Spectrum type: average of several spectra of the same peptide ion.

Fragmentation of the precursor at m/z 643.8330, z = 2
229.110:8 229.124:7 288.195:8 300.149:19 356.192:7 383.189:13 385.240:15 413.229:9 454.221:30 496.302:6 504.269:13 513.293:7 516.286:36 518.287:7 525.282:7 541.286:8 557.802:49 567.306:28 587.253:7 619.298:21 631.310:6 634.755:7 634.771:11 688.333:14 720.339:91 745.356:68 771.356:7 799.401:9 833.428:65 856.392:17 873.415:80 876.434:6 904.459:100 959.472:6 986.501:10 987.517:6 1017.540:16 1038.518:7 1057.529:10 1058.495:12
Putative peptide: GDPIAITN[+0.9840]SLER (confident, 99%)
Monoisotopic mass: 1285.6514 Da
Residues the ladder does not order: G1-D2, S9-R12
Fragment matches:
229.110 8 n/a
229.124 7 n/a
288.195 8 n/a
300.149 19 n/a
356.192 7 n/a
383.189 13 b4
385.240 15 n/a
413.229 9 n/a
454.221 30 b5
496.302 6 internal PIAIT
504.269 13 y4
513.293 7 n/a
516.286 36 n/a
518.287 7 n/a
525.282 7 n/a
541.286 8 n/a
557.802 49 y10^2
567.306 28 b6
587.253 7 n/a
619.298 21 y5
631.310 6 n/a
634.755 7 n/a
634.771 11 n/a
688.333 14 n/a
720.339 91 y6
745.356 68 n/a
771.356 7 n/a
799.401 9 n/a
833.428 65 y7
856.392 17 n/a
873.415 80 n/a
876.434 6 n/a
904.459 100 y8
959.472 6 n/a
986.501 10 n/a
987.517 6 n/a
1017.540 16 y9
1038.518 7 n/a
1057.529 10 n/a
1058.495 12 n/a

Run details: The sample comes from Zea mays. Fragmentation: CID.